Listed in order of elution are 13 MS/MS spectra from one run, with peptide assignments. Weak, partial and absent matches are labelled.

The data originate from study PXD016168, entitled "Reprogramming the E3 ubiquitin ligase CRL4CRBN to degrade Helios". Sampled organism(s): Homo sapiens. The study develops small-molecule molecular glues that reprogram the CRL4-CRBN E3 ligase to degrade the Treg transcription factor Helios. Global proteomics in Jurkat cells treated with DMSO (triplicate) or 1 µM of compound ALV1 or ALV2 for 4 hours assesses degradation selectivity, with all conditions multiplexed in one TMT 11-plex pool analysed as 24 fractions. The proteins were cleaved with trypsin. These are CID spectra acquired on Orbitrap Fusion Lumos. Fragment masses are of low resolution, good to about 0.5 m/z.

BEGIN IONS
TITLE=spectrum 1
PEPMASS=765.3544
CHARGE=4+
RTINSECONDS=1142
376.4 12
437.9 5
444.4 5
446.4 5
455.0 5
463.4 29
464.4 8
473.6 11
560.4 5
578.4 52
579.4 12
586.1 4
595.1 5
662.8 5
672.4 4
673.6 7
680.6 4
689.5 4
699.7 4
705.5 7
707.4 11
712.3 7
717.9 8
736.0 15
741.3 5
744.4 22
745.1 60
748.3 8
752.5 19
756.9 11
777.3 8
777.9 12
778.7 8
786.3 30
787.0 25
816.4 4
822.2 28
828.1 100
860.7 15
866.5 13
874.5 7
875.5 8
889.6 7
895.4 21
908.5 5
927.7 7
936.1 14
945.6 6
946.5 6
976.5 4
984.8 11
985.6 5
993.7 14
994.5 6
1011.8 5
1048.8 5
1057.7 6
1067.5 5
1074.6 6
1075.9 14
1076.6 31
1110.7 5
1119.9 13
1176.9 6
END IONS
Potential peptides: {"[+229.1629]-TLNGGSDAQDGNQPQHN[+0.9840]GESNEDSK[+229.1629]": "likely", "[+229.1629]-TLNGGSDAQDGNQPQ[+0.9840]HNGESNEDSK[+229.1629]": "long shot"}
Positional isomers that this scan does not fully resolve.
Annotated peaks for the leading candidate: 578.4 y(3), 786.3 y(12)²⁺, 463.4 y(2), 744.4 b(13)²⁺, 993.7 y(16)²⁺, 1075.9 b(19)²⁺, 936.1 y(15)²⁺, 1119.9 b(20)²⁺, 579.4 y(3) isotope, 376.4 y(1), 707.4 y(4), 464.4 y(2) isotope, 874.5 b(7), 1057.7 y(17)²⁺, 945.6 b(8), 1011.8 b(18)²⁺, 908.5 y(6), 560.4 y(3)-H2O, 444.4 b(2), 672.4 b(5), 689.5 y(4)-H2O

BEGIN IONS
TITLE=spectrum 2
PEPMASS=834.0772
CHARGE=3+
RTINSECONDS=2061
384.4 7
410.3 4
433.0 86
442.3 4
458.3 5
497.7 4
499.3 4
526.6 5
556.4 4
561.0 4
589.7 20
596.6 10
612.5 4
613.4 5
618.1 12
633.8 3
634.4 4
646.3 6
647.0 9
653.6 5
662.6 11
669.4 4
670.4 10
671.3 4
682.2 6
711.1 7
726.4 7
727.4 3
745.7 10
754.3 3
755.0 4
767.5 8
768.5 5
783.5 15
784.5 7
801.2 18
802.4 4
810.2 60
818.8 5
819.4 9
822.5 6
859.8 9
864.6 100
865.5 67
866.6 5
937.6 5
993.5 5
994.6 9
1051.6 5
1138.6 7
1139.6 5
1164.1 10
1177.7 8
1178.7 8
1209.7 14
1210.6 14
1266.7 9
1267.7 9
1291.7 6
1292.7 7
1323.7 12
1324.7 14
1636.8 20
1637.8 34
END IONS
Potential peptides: {"[+229.1629]-GGGGPGGGGPGGGSAGGPSQ[+0.9840]PPGGGGPGIR": "very likely"}
Annotated peaks: 864.6 y(10), 433.0 y(10)²⁺, 865.5 y(10) isotope, 589.7 y(13)²⁺, 1636.8 b(20), 783.5 b(9), 1209.7 b(15), 1323.7 b(17), 618.1 y(14)²⁺, 662.6 b(17)²⁺, 596.6 b(15)-H2O²⁺, 745.7 b(19)-H2O²⁺ or y(18)-NH3²⁺, 670.4 y(8), 859.8 y(21)²⁺, 1266.7 b(16), 994.6 b(12), 1177.7 y(13), 767.5 y(9), 1178.7 y(13) isotope, 726.4 b(8), 711.1 b(18)²⁺, 784.5 b(9) isotope, 1138.6 b(14), 646.3 y(15)²⁺, 1291.7 y(15), 1139.6 b(14) isotope, 458.3 b(4), 937.6 b(11), 613.4 y(7), 768.5 y(9) isotope, 993.5 y(11), 1051.6 b(13), 669.4 b(7), 671.3 y(8) isotope, 612.5 b(6), 442.3 y(4), 556.4 y(6), 499.3 y(5), 727.4 b(8) isotope, 633.8 b(16)²⁺

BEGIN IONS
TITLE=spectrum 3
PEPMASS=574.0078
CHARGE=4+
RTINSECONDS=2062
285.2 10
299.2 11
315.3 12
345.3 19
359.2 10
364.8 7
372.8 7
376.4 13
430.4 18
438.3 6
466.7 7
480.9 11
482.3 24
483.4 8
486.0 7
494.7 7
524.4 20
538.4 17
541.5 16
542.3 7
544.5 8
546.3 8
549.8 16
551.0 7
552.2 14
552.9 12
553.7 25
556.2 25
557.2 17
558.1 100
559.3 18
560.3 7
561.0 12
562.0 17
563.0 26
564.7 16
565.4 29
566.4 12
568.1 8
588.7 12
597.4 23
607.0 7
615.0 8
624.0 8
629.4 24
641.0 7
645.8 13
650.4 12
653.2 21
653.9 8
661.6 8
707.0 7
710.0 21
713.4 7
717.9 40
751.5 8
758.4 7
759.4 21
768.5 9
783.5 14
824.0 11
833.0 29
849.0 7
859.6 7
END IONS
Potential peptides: {"[+229.1629]-ETHMM[+15.9949]GN[+0.9840]EEETEFHGLR": "toss-up", "[+229.1629]-ETHM[+15.9949]MGN[+0.9840]EEETEFHGLR": "toss-up"}
Positional isomers that this scan does not fully resolve.
Annotated peaks for the leading candidate: 717.9 b(10)²⁺, 833.0 b(12)²⁺, 629.4 y(5), 482.3 y(4), 597.4 b(3), 653.2 b(9)²⁺, 710.0 y(12)²⁺, 524.4 b(7)²⁺, 345.3 y(3), 783.5 y(13)²⁺, 299.2 b(3)²⁺, 359.2 b(1), 768.5 b(11)²⁺, 624.0 y(10)²⁺, 483.4 y(4) isotope, 758.4 y(6), 364.8 b(4)²⁺, 466.7 b(6)²⁺, 849.0 y(14)²⁺, 859.6 y(7), 438.3 b(5)²⁺

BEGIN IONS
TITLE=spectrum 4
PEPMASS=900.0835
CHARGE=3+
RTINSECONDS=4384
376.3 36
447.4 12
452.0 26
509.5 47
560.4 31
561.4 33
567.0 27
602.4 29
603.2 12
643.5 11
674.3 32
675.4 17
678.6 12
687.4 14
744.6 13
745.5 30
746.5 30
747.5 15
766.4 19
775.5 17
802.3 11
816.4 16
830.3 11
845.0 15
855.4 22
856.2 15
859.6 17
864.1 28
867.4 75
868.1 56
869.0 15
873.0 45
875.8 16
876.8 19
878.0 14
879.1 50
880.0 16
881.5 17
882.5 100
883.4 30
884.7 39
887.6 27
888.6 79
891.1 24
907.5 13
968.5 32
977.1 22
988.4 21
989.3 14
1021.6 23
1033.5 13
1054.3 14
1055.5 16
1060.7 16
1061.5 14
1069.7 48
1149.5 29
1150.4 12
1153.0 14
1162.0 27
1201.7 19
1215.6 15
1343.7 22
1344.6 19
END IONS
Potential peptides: not identified

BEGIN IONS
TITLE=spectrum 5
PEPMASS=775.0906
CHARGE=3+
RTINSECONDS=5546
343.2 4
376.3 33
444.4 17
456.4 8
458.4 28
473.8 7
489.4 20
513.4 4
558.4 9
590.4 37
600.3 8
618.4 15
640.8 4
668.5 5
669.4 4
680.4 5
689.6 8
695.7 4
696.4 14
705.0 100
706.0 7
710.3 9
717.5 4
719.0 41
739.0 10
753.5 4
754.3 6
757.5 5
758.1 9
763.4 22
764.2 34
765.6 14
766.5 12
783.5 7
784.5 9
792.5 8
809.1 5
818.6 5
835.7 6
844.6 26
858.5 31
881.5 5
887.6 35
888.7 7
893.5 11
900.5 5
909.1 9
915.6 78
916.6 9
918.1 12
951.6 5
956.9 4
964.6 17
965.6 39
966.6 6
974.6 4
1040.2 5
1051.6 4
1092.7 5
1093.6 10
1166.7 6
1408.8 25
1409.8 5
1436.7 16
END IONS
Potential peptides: {"[+229.1629]-SQIFSTASDNQPTVT[+27.9949]IK[+229.1629]": "toss-up", "[+229.1629]-SQIFSTASDNQPT[+27.9949]VTIK[+229.1629]": "long shot"}
Positional isomers that this scan does not fully resolve.
Annotated peaks for the leading candidate: 705.0 b(11)²⁺, 915.6 y(6), 965.6 b(16)-H2O²⁺, 376.3 y(1), 458.4 y(6)²⁺, 844.6 b(14)-H2O²⁺, 1408.8 b(11), 489.4 y(2), 964.6 b(7), 618.4 y(3), 918.1 b(15)²⁺, 893.5 b(6), 909.1 b(15)-H2O²⁺, 558.4 b(3), 916.6 y(6) isotope, 792.5 b(5), 1166.7 b(9), 1409.8 b(11) isotope, 680.4 y(10)²⁺, 757.5 y(12)-H2O²⁺, 818.6 y(5), 753.5 b(12)²⁺, 717.5 y(4), 974.6 b(16)²⁺, 640.8 b(10)²⁺, 1051.6 b(8)

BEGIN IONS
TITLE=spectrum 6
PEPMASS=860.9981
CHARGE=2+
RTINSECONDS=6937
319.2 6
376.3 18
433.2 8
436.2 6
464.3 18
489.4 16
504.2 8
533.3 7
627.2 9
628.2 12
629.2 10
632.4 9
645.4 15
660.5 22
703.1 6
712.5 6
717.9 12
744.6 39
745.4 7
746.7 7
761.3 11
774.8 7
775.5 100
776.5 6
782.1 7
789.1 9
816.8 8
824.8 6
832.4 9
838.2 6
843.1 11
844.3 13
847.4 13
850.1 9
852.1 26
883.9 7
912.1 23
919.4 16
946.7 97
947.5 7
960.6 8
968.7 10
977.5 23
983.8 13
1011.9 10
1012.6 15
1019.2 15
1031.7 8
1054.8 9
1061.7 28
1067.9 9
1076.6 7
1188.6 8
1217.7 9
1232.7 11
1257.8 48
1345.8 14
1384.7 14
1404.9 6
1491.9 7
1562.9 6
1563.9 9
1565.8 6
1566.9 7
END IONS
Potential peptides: {"[+229.1629]-SFPVN[+0.9840]SDVGVLK[+229.1629]": "near certain"}
Annotated peaks: 775.5 b(5), 946.7 y(7), 1257.8 y(10), 744.6 y(5), 1061.7 y(8), 852.1 p-H2O²⁺, 977.5 b(7), 660.5 b(4), 376.3 y(1), 464.3 b(2), 489.4 y(2), 645.4 y(4), 1345.8 b(11), 1232.7 b(10), 632.4 a(4), 960.6 b(7)-NH3, 947.5 y(7) isotope, 533.3 a(3), 1076.6 b(8), 703.1 y(11)²⁺, 436.2 a(2), 1404.9 y(11), 776.5 b(5) isotope

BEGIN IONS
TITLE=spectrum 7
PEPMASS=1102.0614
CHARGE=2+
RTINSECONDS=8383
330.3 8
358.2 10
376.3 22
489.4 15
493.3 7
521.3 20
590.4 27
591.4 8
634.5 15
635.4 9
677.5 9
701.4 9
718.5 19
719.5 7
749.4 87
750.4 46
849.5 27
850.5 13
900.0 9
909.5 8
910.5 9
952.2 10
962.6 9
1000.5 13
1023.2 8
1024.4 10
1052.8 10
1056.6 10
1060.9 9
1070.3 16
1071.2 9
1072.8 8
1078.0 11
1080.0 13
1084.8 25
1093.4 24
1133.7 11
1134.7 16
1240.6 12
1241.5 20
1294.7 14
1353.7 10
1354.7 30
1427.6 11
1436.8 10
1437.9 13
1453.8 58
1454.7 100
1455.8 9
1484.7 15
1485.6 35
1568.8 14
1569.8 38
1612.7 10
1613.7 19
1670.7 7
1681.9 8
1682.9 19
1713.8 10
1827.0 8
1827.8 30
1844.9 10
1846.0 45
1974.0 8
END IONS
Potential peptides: {"[+229.1629]-QYLDC[+57.0215]C[+57.0215]GNLMQTLK[+229.1629] as its M+1 isotope": "near certain"}
Annotated peaks: 749.4 b(4), 1453.8 y(10), 750.4 b(4) isotope, 1827.8 y(13)-NH3, 849.5 y(5), 590.4 y(3), 376.3 y(1), 521.3 b(2), 718.5 y(4), 489.4 y(2), 634.5 b(3), 1484.7 b(10), 1568.8 y(11), 850.5 y(5) isotope, 1240.6 b(8), 1133.7 y(8), 1612.7 b(11), 1353.7 b(9), 1844.9 y(13), 358.2 b(1), 1436.8 y(10)-NH3, 1713.8 b(12), 701.4 y(4)-NH3, 962.6 y(6), 909.5 b(5), 1681.9 y(12), 330.3 a(1), 591.4 y(3) isotope, 719.5 y(4) isotope, 493.3 a(2)

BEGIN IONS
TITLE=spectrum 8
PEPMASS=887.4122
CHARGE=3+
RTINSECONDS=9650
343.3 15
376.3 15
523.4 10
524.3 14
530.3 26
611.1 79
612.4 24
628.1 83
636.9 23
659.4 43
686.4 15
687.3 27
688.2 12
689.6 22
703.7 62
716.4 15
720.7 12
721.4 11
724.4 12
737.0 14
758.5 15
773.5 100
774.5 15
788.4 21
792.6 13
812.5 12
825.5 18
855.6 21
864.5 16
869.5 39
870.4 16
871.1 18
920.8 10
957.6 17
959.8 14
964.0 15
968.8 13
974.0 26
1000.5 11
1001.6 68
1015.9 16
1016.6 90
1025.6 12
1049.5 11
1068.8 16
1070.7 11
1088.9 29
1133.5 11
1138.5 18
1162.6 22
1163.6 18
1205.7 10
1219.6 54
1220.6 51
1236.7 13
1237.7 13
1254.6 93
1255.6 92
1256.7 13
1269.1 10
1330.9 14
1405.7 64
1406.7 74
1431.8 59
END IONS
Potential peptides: {"[+229.1629]-DGGDLSDC[+57.0215]LGWPSSSATLSFDSR as its M+1 isotope": "near certain"}
Annotated peaks: 1254.6 y(12), 1255.6 y(12) isotope, 628.1 y(12)²⁺, 611.1 y(5), 1405.7 b(11), 703.7 b(11)²⁺, 1219.6 b(10), 1220.6 b(10) isotope, 659.4 a(5), 687.3 b(5), 1162.6 b(9), 825.5 y(7), 1163.6 b(9) isotope, 1068.8 b(19)²⁺, 524.3 y(4), 968.8 b(17)²⁺, 1236.7 y(12)-H2O, 1237.7 y(12)-H2O isotope, 688.2 b(5) isotope, 724.4 y(6), 1070.7 y(10), 1049.5 b(8)

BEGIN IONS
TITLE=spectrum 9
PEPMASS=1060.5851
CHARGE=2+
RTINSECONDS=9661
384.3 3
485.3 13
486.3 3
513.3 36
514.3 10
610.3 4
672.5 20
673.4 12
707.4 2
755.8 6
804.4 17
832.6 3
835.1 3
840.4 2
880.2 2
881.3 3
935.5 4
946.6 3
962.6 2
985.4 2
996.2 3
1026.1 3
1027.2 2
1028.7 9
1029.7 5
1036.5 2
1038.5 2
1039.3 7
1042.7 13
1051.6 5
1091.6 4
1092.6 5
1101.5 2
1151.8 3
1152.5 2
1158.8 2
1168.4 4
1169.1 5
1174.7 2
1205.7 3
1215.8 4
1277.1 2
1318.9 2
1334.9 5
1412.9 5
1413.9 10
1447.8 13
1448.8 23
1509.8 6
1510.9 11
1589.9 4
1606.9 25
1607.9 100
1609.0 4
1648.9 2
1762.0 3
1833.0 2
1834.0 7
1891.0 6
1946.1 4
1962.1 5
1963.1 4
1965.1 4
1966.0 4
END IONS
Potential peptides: {"[+229.1629]-GPEPPPTGELQ[+0.9840]DSILALR": "very likely", "[+229.1629]-GPEPPPTGELQDSILALR as its M+1 isotope": "long shot"}
The extra dalton could be deamidation or an isotope peak.
Annotated peaks for the leading candidate: 1607.9 y(15), 513.3 b(3), 1448.8 b(12), 672.5 y(6), 804.4 b(6), 485.3 a(3), 1510.9 y(14), 514.3 b(3) isotope, 1413.9 y(13), 1834.0 y(17), 1051.6 p-H2O²⁺, 1609.0 y(15) isotope, 1589.9 y(15)-H2O, 610.3 b(4), 1946.1 b(17), 1091.6 b(9), 1215.8 y(11), 384.3 b(2), 1762.0 b(15), 1158.8 y(10), 1833.0 b(16), 1648.9 b(14), 962.6 b(8)

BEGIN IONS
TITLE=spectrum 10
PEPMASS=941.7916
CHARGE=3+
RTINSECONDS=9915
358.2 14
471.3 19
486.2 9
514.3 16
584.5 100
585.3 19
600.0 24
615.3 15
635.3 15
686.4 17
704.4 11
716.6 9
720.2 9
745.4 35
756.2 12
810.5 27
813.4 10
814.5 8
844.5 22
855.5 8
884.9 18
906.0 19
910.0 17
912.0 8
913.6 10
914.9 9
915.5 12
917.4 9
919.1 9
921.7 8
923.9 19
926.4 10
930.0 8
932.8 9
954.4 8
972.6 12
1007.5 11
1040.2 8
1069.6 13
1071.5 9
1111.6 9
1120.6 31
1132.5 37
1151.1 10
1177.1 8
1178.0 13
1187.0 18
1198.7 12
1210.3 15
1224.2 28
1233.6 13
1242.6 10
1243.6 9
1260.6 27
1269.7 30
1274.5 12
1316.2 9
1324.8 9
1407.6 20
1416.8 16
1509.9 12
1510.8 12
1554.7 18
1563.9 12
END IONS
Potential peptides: {"[+229.1629]-QLIPEMQEAFFQC[+57.0215]QVC[+57.0215]AHTTR": "near certain"}
Annotated peaks: 584.5 b(3), 1132.5 y(9), 745.4 y(6), 1269.7 b(9), 1224.2 b(18)²⁺, 810.5 b(5), 1260.6 y(10), 844.5 y(7), 1407.6 y(11), 471.3 b(2), 585.3 y(5), 1554.7 y(12), 514.3 y(4), 1416.8 b(10), 358.2 b(1), 1069.6 b(7), 1233.6 y(20)²⁺, 1274.5 b(19)²⁺, 1563.9 b(11), 1198.7 b(8), 972.6 y(8), 704.4 y(11)²⁺, 1007.5 y(16)²⁺, 926.4 b(13)²⁺, 1242.6 y(10)-H2O, 913.6 a(6), 813.4 y(13)²⁺, 1316.2 b(20)-H2O²⁺, 1243.6 y(10)-H2O isotope, 917.4 b(13)-H2O²⁺, 1177.1 y(19)²⁺, 1040.2 b(15)²⁺, 954.4 y(8)-H2O

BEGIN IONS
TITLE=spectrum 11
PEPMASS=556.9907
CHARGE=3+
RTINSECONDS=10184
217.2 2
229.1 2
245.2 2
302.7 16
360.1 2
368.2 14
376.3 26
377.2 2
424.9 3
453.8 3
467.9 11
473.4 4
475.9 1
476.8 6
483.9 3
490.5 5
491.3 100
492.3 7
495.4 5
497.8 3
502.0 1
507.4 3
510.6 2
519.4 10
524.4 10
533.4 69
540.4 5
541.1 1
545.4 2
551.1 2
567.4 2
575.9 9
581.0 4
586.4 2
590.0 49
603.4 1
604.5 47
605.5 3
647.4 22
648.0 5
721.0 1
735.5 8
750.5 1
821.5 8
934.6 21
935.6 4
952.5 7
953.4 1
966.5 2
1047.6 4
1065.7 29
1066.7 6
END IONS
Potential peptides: {"LDLVHTAALMLDK[+229.1629]": "near certain"}
Annotated peaks: 491.3 y(2), 533.4 b(10)²⁺, 590.0 b(11)²⁺, 604.5 y(3), 1065.7 b(10), 647.4 b(12)²⁺, 934.6 b(9), 302.7 y(3)²⁺, 368.2 y(4)²⁺, 467.9 b(9)²⁺, 519.4 y(12)³⁺, 524.4 b(10)-H2O²⁺, 735.5 y(4), 821.5 b(8), 492.3 y(2) isotope, 1066.7 b(10) isotope, 473.4 y(2)-H2O, 581.0 b(11)-H2O²⁺, 935.6 b(9) isotope, 1047.6 b(10)-H2O, 605.5 y(3) isotope, 424.9 y(5)²⁺, 586.4 y(3)-H2O, 229.1 b(2), 750.5 b(7)

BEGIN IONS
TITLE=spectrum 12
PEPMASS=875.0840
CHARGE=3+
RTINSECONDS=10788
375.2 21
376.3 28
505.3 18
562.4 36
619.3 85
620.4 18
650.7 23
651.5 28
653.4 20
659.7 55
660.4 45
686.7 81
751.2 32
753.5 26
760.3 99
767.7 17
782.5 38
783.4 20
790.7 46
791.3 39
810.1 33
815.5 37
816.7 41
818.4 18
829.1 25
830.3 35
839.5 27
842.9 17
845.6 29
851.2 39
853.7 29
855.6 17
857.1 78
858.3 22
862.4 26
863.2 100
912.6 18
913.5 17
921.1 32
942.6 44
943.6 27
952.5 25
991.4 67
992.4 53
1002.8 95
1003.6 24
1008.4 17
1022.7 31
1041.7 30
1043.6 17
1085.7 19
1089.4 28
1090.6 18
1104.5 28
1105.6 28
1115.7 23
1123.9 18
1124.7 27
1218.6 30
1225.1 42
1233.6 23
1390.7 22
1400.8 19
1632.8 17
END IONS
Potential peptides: {"[+229.1629]-ELDEIIM[+15.9949]QTAEIENEDEAER as its M+1 isotope": "likely", "[+229.1629]-ELDEIIM[+15.9949]Q[+0.9840]TAEIENEDEAER": "long shot"}
The extra dalton could be deamidation or an isotope peak.
Annotated peaks for the leading candidate: 760.3 b(11)²⁺, 1002.8 b(15)²⁺, 619.3 y(5), 686.7 b(10)-H2O²⁺, 991.4 y(8), 992.4 y(8) isotope, 942.6 b(6), 816.7 b(12)²⁺, 751.2 b(11)-H2O²⁺, 1104.5 y(9), 1089.4 b(7), 1124.7 b(17)²⁺, 943.6 b(6) isotope, 862.4 y(7), 1115.7 b(17)-H2O²⁺, 1233.6 y(10), 375.2 y(3), 1090.6 b(7) isotope, 620.4 y(5) isotope, 767.7 y(13)²⁺

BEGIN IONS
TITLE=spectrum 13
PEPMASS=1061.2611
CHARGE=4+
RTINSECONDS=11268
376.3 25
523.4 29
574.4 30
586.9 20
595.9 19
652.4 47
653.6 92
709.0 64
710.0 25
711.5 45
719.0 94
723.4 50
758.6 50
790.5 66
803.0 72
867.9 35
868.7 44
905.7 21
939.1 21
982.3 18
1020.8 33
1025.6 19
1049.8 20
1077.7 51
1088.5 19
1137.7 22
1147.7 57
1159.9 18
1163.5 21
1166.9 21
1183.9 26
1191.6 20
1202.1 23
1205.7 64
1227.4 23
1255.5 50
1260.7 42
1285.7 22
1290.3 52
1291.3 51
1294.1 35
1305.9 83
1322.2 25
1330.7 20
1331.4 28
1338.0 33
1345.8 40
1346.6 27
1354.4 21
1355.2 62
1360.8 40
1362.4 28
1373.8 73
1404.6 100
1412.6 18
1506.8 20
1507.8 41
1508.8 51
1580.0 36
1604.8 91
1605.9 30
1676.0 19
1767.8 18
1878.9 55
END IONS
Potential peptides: unknown